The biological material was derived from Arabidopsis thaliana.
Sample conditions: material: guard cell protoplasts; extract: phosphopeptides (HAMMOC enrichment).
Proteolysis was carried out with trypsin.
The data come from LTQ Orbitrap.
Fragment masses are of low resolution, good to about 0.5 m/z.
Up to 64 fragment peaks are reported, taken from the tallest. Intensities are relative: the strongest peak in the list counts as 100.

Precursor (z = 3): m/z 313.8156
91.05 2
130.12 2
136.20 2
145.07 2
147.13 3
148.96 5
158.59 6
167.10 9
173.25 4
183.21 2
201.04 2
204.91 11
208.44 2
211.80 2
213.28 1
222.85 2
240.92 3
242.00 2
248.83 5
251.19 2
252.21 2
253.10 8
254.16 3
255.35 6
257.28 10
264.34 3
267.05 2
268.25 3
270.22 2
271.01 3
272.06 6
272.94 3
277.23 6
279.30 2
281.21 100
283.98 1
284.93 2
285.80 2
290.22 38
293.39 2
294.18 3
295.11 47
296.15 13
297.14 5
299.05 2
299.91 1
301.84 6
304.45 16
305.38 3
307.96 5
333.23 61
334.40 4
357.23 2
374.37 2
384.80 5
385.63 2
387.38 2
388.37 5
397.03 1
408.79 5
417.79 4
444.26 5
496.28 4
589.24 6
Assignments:
136.20: imm(Y)
147.13: y1
167.10: y2 2+
272.06: b2
277.23: y4 2+
295.11: b5-H2O 2+
304.45: b5 2+
333.23: y2
444.26: b4
496.28: y3
Interpretation: DRDGYWK (prob. 95%)
Modified residues: none
Chemical formula: C42H58N12O13
Share of listed intensity explained: 33%
Bond coverage: 5 of 6
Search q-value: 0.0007
Observed mass: 938.425 Da
Order not fixed by the main ion series: D1-R2